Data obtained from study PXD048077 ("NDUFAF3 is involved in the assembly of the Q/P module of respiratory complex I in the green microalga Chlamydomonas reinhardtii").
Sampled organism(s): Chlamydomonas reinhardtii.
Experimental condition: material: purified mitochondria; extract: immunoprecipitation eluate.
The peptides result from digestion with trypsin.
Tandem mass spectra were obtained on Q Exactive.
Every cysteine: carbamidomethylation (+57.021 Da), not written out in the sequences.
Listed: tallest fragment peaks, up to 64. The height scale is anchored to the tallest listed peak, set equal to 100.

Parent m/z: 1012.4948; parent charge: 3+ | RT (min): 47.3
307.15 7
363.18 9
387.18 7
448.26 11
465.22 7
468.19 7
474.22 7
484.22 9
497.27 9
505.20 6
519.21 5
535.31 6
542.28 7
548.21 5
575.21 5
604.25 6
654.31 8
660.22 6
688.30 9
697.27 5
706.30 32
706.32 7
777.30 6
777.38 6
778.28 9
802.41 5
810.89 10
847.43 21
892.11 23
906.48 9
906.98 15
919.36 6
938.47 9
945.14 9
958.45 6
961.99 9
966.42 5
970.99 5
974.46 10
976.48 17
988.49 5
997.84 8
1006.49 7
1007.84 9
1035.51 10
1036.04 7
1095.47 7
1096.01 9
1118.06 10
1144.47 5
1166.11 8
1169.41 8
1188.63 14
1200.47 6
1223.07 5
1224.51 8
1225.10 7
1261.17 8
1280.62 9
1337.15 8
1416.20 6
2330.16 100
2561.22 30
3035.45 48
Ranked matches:
#1 GFTGIDDPYEEPLNAEVVLEAETADGKR (high)
PTMs: none
Molecular formula: C132H203N33O49
Monoisotopic mass: 3034.4407 Da
Precursor mass error: +7.2 ppm
Matched intensity: 55%
Backbone bonds with an ion: 12 of 27
Protein: Adenylyl-sulfate kinase (CHLRE_16g677500v5, A0A2K3CVA0)
Location: 163-190
Protein's organism: Chlamydomonas reinhardtii
Precursor neutral mass: 3034.463 Da
Order not shown by the fragments: G1-F2, T3-G4, P8-Y9, P12-V17, V18-L19, A21-A24, D25-R28
Peak annotations:
519.21,internal-PYEE
688.30,b7-H2O
706.30,b7
847.43,y8
906.48,y17^2+
906.98,y17^2+ isotope
958.45,y9-H2O
961.99,y18-H2O^2+
966.42,b9
970.99,y18^2+
976.48,y9
1006.49,parent-H2O^3+
1035.51,y19^2+
1095.47,b10
1188.63,y11
1223.07,y22^2+
1224.51,b11
1280.62,y23^2+
1337.15,y24^2+
1416.20,y26^2+
2330.16,y21
2561.22,b24
3035.45,parent